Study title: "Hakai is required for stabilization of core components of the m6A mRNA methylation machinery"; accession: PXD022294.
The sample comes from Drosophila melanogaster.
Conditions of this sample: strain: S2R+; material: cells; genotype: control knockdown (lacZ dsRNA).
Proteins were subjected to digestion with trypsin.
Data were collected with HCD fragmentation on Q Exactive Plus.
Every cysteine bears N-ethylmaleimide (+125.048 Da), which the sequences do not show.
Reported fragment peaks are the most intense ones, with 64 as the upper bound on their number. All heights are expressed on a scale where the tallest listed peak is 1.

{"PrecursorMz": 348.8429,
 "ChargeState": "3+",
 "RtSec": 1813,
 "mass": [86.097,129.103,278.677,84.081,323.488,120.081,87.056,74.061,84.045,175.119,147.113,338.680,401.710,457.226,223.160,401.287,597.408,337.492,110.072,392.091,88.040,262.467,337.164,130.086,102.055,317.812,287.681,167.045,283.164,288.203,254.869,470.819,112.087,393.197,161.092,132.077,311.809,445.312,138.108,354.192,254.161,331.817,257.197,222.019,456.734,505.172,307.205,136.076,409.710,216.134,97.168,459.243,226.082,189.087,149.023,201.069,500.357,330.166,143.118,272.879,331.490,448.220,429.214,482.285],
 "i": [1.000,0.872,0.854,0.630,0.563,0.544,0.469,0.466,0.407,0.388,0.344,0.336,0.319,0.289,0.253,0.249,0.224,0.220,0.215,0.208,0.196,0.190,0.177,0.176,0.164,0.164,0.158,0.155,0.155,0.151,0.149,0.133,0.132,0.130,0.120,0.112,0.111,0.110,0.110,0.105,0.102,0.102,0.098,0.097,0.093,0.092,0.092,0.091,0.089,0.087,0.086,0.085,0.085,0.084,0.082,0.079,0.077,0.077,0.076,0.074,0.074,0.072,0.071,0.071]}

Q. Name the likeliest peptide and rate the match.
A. NQCEGIKK
Reliability: 0.95

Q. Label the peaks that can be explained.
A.
147.113 → y1
74.061 → y1(2+)
138.108 → y2(2+)
445.312 → y4
223.160 → y4(2+)
287.681 → y5(2+)
401.710 → y6(2+)
129.103 → y1-H2O
130.086 → y1-NH3
257.197 → y2-H2O
278.677 → y5-H2O(2+)
393.197 → y6-NH3(2+)
456.734 → y7-H2O(2+)
457.226 → y7-NH3(2+)
226.082 → b2-NH3
87.056 → a1
84.045 → imm(E-H2O)
84.081 → imm(K-NH3)
86.097 → imm(L/I)
102.055 → imm(E)

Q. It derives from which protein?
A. Exportin-1 (emb, Q9TVM2), residues 94 to 101.

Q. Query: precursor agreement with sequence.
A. Calculated m/z: 348.8429; error: -0.1 ppm.

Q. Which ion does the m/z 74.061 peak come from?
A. The peak at m/z 74.061 belongs to y1(2+), i.e. the last residue (K), charge 2+.